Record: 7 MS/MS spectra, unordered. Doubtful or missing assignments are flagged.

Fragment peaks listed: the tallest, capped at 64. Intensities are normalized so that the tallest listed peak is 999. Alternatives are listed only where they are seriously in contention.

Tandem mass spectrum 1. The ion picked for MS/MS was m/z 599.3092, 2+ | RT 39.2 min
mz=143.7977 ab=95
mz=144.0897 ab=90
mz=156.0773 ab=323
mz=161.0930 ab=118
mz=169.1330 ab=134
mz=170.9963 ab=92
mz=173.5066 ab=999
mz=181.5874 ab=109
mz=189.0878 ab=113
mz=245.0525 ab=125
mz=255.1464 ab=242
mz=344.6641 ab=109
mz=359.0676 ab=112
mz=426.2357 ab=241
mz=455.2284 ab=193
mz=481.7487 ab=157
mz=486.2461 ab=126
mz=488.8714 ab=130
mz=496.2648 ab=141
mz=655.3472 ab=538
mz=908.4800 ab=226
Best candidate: TSTGPVSIAEVH
Assignment confidence: near certain, 99%
Mass error: +0.1 ppm
Intensity explained: 48%
Source protein: Uncharacterized protein (MEDL_48358, A0A8S3TQ41)
Neutral mass: 1196.604 Da
Labelled peaks: {"655.3472": "y6", "156.0773": "y1", "255.1464": "y2", "426.2357": "y8^2", "908.4800": "y9", "455.2284": "y4", "496.2648": "y10-H2O^2", "161.0930": "a2", "189.0878": "b2"}

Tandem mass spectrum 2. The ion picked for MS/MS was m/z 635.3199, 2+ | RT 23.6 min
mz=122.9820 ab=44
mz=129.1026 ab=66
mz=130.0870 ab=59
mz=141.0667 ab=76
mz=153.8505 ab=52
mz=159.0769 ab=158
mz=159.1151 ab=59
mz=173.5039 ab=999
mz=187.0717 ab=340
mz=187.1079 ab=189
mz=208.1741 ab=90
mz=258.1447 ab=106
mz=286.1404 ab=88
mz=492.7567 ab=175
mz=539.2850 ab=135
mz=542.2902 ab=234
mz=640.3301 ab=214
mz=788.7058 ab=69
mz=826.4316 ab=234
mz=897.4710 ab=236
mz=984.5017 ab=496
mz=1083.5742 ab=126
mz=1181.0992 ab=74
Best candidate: GEVSAK(cm)TTYQK
Assignment confidence: likely, 75%
Neutral mass: 1268.625 Da
Labelled peaks: {"984.5017": "y8", "187.0717": "b2", "897.4710": "y7", "542.2902": "y9^2", "826.4316": "y6", "640.3301": "y5", "187.1079": "internal VS", "492.7567": "y8^2", "159.0769": "a2", "539.2850": "y4", "1083.5742": "y9", "258.1447": "a3", "286.1404": "b3", "129.1026": "y1-H2O", "130.0870": "y1-NH3", "159.1151": "internal VS-CO"}

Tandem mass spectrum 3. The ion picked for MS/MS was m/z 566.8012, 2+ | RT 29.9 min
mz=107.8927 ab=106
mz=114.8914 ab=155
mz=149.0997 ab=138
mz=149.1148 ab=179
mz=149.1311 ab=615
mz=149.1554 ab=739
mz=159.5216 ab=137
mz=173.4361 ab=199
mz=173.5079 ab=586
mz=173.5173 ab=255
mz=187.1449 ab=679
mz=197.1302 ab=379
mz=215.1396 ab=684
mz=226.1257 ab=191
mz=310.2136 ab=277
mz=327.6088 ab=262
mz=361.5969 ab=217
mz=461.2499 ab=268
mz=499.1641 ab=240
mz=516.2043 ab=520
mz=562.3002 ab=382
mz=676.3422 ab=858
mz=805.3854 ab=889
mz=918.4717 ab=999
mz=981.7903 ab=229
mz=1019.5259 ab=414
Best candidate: ITLENTSAQR
Assignment confidence: near certain, 99%
Mass error: -0.5 ppm
Intensity explained: 55%
Source protein: Uncharacterized protein (MEDL_48358, A0A8S3TQ41)
Neutral mass: 1131.588 Da
Labelled peaks: {"918.4717": "y8", "805.3854": "y7", "676.3422": "y6", "215.1396": "b2", "187.1449": "a2", "1019.5259": "y9", "562.3002": "y5", "197.1302": "b2-H2O", "310.2136": "b3-H2O", "461.2499": "y4"}

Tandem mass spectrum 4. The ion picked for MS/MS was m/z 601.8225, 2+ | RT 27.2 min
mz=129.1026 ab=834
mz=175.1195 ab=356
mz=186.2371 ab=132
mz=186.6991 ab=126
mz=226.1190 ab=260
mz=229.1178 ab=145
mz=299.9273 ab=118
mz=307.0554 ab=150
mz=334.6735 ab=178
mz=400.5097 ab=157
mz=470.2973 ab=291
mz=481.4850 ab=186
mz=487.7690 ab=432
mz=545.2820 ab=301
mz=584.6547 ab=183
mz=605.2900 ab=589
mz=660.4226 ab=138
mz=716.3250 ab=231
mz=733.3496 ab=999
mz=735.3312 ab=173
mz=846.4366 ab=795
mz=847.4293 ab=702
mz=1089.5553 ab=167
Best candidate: IN(deam)KLQSEVDR
Assignment confidence: near certain, 99%
Mass error: +0.2 ppm
Intensity explained: 56%
Source protein: Uncharacterized protein (MEDL_48358, A0A8S3TQ41)
Neutral mass: 1201.630 Da
Labelled peaks: {"733.3496": "y6", "846.4366": "y7", "605.2900": "y5", "487.7690": "y8^2", "175.1195": "y1", "545.2820": "y9^2", "470.2973": "b4", "716.3250": "y6-NH3", "1089.5553": "y9", "229.1178": "b2"}

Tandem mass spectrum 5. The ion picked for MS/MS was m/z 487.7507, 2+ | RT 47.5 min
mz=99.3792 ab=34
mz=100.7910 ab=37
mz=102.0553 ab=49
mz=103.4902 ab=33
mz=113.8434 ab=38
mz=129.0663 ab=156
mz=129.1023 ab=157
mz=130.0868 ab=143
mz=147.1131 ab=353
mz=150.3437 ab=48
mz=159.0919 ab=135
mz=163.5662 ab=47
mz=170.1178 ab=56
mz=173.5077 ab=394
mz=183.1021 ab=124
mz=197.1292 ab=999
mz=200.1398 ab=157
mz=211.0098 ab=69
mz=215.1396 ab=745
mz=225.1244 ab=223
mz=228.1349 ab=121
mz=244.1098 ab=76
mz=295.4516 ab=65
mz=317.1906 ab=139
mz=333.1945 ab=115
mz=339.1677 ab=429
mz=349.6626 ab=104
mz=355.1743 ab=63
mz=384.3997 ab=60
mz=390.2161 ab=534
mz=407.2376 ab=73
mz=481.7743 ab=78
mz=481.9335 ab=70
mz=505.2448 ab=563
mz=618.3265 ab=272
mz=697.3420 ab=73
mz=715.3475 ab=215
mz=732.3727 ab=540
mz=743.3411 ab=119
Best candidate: EINLDGWK
Assignment confidence: near certain, 99%
Mass error: -0.1 ppm
Intensity explained: 63%
Source protein: Uncharacterized protein (MEDL_48358, A0A8S3TQ41)
Neutral mass: 973.487 Da
Labelled peaks: {"215.1396": "a2", "505.2448": "y4", "732.3727": "y6", "390.2161": "y3", "339.1677": "b3-H2O", "147.1131": "y1", "618.3265": "y5", "225.1244": "b2-H2O", "715.3475": "y6-NH3", "200.1398": "internal IN-CO", "129.1023": "y1-H2O", "130.0868": "y1-NH3", "159.0919": "immonium W", "228.1349": "internal IN", "333.1945": "y2", "244.1098": "internal GW", "102.0553": "a1"}

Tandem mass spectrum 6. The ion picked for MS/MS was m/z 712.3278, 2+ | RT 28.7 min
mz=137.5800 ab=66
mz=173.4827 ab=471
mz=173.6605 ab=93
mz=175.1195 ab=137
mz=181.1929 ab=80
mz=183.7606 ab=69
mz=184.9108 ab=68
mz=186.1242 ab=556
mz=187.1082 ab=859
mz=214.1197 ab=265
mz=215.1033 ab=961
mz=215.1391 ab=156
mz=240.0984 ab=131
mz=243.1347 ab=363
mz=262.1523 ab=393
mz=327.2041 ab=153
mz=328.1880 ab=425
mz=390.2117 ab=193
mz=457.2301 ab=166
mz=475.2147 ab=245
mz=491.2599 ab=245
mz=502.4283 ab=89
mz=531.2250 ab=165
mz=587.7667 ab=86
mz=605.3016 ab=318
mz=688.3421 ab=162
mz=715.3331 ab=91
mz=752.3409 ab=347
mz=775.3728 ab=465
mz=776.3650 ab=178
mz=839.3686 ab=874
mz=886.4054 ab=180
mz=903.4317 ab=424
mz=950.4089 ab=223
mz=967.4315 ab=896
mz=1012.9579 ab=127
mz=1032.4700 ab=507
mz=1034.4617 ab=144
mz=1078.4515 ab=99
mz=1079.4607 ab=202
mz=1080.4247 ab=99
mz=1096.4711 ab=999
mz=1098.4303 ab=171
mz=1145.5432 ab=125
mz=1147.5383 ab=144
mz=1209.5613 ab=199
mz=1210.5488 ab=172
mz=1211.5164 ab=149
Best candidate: N(deam)VIEQSM(ox)NTQSR
Assignment confidence: very likely, 95%
Mass error: +0.1 ppm
Intensity explained: 73%
Source protein: Uncharacterized protein (MEDL_48358, A0A8S3TQ41)
Neutral mass: 1422.641 Da
Labelled peaks: {"1096.4711": "y9", "215.1033": "b2", "967.4315": "y8", "839.3686": "y7", "187.1082": "a2", "1032.4700": "y9-CH4SO", "775.3728": "y7-CH4SO", "328.1880": "b3", "903.4317": "y8-CH4SO", "262.1523": "y2", "243.1347": "internal IE", "752.3409": "y6", "605.3016": "y5", "475.2147": "y8-H2O^2", "491.2599": "y4", "950.4089": "y8-NH3", "1079.4607": "y9-NH3", "1209.5613": "y10", "390.2117": "y3", "457.2301": "b4", "688.3421": "y6-CH4SO", "215.1391": "internal IE-CO", "1034.4617": "b9", "175.1195": "y1", "1078.4515": "y9-H2O"}

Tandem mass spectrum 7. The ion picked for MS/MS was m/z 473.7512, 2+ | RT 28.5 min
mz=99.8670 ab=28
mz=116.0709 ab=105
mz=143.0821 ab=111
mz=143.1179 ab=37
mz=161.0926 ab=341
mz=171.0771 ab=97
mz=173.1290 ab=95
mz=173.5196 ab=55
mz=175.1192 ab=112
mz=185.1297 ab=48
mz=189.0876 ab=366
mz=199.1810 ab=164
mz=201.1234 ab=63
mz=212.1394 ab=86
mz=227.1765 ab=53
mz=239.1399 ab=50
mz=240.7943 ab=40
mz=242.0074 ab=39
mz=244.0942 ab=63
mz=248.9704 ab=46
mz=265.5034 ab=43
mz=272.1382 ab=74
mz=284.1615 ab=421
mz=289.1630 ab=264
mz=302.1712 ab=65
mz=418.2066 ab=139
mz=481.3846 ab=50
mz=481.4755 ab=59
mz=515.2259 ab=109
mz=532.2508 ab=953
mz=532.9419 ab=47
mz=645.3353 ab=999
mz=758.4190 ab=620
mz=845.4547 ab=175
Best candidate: TSLINENR
Assignment confidence: near certain, 99%
Mass error: -0.1 ppm
Intensity explained: 86%
Source protein: Uncharacterized protein (MEDL_48358, A0A8S3TQ41)
Neutral mass: 945.488 Da
Labelled peaks: {"645.3353": "y5", "532.2508": "y4", "758.4190": "y6", "284.1615": "b3-H2O", "189.0876": "b2", "161.0926": "a2", "289.1630": "y2", "845.4547": "y7", "199.1810": "internal LI-CO", "418.2066": "y3", "175.1192": "y1", "515.2259": "y4-NH3", "171.0771": "b2-H2O", "173.1290": "internal SL-CO", "272.1382": "y2-NH3", "302.1712": "b3", "201.1234": "internal SL", "244.0942": "internal NE", "227.1765": "internal LI"}

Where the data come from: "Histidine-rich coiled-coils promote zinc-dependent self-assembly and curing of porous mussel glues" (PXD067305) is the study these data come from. Organism of origin: Mytilus edulis. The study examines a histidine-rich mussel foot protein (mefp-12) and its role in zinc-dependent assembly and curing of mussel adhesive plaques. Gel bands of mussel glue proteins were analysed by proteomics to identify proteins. Protein cleavage by trypsin. Spectrometer: Orbitrap Fusion.